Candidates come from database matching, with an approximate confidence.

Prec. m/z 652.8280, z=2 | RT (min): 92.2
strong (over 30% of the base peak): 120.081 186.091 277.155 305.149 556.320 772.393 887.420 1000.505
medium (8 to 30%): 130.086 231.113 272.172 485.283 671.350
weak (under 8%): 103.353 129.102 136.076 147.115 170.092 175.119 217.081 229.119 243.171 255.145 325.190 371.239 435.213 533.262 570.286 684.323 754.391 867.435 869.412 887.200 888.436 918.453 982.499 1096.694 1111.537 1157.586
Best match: no reliable match

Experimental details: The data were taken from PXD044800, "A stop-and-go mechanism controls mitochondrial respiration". Organism of origin: Saccharomyces cerevisiae. Sample details: material: mitochondria. Proteolysis was carried out with trypsin. What were the spectra measured on? Orbitrap Exploris 480.